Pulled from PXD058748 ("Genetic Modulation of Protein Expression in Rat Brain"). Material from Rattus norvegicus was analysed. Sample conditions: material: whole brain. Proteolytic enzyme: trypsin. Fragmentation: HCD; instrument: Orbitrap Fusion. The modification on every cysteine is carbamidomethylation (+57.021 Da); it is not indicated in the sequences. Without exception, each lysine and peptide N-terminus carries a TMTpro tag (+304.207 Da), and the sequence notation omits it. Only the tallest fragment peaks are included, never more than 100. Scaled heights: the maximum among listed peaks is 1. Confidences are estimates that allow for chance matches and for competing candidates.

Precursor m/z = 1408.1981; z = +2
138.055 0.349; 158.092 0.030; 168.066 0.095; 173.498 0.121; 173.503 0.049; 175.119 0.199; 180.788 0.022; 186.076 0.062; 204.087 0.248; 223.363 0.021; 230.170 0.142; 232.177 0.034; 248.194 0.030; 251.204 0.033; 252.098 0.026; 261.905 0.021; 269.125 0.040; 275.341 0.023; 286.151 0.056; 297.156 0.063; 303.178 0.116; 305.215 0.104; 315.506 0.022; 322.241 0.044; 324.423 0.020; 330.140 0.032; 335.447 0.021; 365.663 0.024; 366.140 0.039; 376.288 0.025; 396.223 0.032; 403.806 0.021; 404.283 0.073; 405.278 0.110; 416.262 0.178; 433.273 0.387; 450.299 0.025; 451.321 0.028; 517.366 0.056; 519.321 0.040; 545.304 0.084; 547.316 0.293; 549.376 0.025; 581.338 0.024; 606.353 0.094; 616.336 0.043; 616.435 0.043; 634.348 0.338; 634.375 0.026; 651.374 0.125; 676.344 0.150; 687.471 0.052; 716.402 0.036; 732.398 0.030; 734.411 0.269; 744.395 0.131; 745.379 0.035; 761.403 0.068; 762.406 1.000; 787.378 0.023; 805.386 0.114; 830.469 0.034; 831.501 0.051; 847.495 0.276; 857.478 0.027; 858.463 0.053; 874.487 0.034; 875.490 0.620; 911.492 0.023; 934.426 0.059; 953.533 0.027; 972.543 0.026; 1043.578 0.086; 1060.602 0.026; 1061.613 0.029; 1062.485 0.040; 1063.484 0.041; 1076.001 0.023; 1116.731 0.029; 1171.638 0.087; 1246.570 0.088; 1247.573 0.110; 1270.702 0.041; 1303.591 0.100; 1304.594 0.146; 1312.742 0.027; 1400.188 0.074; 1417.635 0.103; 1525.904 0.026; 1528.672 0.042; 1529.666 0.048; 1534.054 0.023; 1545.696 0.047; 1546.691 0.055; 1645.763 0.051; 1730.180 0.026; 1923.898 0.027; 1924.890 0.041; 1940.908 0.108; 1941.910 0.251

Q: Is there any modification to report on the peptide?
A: Modifications to report: none.

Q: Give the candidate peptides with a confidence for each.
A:
- QNSQLPAQVQNGPSQEEMEIQR (99%)

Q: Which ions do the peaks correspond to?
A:
* 762.406 = b4
* 875.490 = b5
* 433.273 = b1
* 634.348 = b3
* 547.316 = b2
* 847.495 = a5
* 734.411 = a4
* 175.119 = y1
* 416.262 = y3
* 676.344 = y5
* 1304.594 = y11 isotope
* 744.395 = b4-H2O
* 303.178 = y2
* 805.386 = y6
* 405.278 = a1
* 1247.573 = y10 isotope
* 1940.908 = y17
* 305.215 = tag ion
* 1417.635 = y12
* 1303.591 = y11
* 606.353 = a3
* 1246.570 = y10
* 1171.638 = b8
* 1043.578 = b7
* 545.304 = y4
* 297.156 = int PAQ
* 934.426 = y7
* 286.151 = y2-NH3
* 1546.691 = y13 isotope
* 858.463 = b5-NH3
* 1529.666 = y13-NH3 isotope
* 1545.696 = y13
* 616.336 = b3-H2O
* 1528.672 = y13-NH3
* 1270.702 = b9
* 1924.890 = y17-NH3 isotope
* 1063.484 = y8 isotope
* 1062.485 = y8
* 269.125 = int NGP
* 519.321 = a2
* 745.379 = b4-NH3
* 330.140 = int NSQ
* 396.223 = int PAQV
* 158.092 = y1-NH3
* 857.478 = b5-H2O
* 1923.898 = y17-NH3
* 972.543 = b6
* 787.378 = y6-H2O

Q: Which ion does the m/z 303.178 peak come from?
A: The identity of the m/z 303.178 peak is y2: the last 2 residues (QR), charge 1+.